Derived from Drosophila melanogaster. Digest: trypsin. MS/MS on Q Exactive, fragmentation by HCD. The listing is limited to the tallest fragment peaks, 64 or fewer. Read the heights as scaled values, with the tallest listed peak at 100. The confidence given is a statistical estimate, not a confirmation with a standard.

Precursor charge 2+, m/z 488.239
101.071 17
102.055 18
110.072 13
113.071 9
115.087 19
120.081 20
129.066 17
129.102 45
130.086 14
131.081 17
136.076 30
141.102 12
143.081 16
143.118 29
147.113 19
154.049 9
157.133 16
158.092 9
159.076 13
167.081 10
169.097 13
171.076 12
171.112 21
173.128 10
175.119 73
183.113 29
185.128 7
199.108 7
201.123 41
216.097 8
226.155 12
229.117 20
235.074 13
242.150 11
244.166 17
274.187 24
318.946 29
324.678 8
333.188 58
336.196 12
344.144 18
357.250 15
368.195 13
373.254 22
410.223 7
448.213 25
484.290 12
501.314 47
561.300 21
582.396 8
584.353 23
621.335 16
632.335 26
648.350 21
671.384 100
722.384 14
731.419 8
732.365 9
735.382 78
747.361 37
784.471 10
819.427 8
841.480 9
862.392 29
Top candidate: LDDAIDGTR
Reliability: near certain
Explained intensity: 27%
Annotation:
101.071 17 unknown
102.055 18 unknown
110.072 13 unknown
113.071 9 unknown
115.087 19 unknown
120.081 20 unknown
129.066 17 unknown
129.102 45 unknown
130.086 14 unknown
131.081 17 unknown
136.076 30 unknown
141.102 12 unknown
143.081 16 unknown
143.118 29 unknown
147.113 19 unknown
154.049 9 unknown
157.133 16 unknown
158.092 9 y(1)-NH3
159.076 13 unknown
167.081 10 unknown
169.097 13 unknown
171.076 12 unknown
171.112 21 unknown
173.128 10 unknown
175.119 73 y(1)
183.113 29 unknown
185.128 7 unknown
199.108 7 unknown
201.123 41 a(2)
216.097 8 y(4)-NH3 2+
226.155 12 unknown
229.117 20 b(2)
235.074 13 unknown
242.150 11 unknown
244.166 17 unknown
274.187 24 unknown
318.946 29 unknown
324.678 8 unknown
333.188 58 y(3)
336.196 12 unknown
344.144 18 b(3)
357.250 15 unknown
368.195 13 unknown
373.254 22 unknown
410.223 7 unknown
448.213 25 y(4)
484.290 12 unknown
501.314 47 unknown
561.300 21 y(5)
582.396 8 unknown
584.353 23 unknown
621.335 16 unknown
632.335 26 y(6)
648.350 21 unknown
671.384 100 unknown
722.384 14 unknown
731.419 8 unknown
732.365 9 unknown
735.382 78 unknown
747.361 37 y(7)
784.471 10 unknown
819.427 8 unknown
841.480 9 unknown
862.392 29 y(8)